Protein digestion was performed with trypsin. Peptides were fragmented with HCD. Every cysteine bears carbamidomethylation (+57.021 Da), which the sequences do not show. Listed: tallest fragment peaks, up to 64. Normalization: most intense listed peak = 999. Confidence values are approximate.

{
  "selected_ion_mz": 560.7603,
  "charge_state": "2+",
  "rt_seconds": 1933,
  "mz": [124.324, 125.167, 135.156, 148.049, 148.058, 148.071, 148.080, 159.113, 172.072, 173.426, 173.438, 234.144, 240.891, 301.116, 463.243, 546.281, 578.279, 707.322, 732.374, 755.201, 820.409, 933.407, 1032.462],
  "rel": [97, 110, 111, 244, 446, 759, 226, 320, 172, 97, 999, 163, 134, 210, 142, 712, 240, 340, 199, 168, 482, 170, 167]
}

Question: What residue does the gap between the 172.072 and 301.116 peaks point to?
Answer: Gap: 129.044 | Match: glutamate (E) | Residue mass: 129.043

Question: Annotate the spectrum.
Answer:
234.144 y2
463.243 y4
578.279 y5
707.322 y6
820.409 y7
172.072 b2
301.116 b3

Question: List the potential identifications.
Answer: NGELEDTQSK (99%)

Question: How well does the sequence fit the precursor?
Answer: The deviation from the calculated m/z of 560.7595 is +1.5 ppm.